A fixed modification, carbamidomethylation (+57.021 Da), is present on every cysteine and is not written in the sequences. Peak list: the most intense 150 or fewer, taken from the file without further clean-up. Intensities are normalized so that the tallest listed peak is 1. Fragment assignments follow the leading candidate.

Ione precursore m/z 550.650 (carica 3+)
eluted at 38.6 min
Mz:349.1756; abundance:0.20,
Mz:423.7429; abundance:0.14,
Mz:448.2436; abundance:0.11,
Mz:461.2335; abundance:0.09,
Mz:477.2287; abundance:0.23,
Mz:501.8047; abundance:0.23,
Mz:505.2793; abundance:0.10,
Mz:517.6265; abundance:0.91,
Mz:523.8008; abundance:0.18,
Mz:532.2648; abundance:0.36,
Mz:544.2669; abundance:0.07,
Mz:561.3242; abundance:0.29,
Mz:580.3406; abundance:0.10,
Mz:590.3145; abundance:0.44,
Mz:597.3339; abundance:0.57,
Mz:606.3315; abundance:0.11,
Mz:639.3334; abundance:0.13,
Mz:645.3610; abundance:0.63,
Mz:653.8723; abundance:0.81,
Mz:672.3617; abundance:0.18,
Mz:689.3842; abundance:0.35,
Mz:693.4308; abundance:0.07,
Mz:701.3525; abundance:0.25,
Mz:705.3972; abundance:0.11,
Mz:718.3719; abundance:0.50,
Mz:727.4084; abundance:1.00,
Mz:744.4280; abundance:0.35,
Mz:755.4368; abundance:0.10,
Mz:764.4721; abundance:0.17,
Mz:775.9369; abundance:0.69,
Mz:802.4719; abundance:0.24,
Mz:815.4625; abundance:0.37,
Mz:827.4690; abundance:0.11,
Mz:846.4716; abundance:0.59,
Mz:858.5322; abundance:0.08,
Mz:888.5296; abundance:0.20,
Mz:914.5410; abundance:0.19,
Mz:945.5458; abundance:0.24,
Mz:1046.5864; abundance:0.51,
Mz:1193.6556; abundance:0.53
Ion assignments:
727.4084	y13++
517.6265	y14+++
653.8723	y12++
775.9369	y14++
645.3610	y12-NH3++
846.4716	y8
597.3339	y11++
1193.6556	y11
1046.5864	y10
718.3719	y7
590.3145	y6
701.3525	y7-NH3
945.5458	y9
477.2287	y5
914.5410	b8-H2O
523.8008	y10++
423.7429	y8++
606.3315	PFLFT internal
705.3972	b6
505.2793	PFLF internal
Sequences that fit: {"VPFLFTVKQLDASGK": 0.99}
Mods: none
Matched intensity: 70%
Bond coverage: 10 of 14
Protein match: Oxygen-evolving enhancer protein 1-1, chloroplastic (PSBO1, P23321)
Species: Arabidopsis thaliana
Neutral mass: 1648.928 Da
Order not fixed by the main ion series: D11-K15

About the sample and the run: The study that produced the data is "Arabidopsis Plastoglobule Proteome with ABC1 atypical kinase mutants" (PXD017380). Sampled organism(s): Arabidopsis thaliana. The sample: strain: Col-0; time: 2.5 weeks growth; medium: soil, 16 hour photoperiod. The digesting enzyme was trypsin. Spectra were acquired on Q Exactive.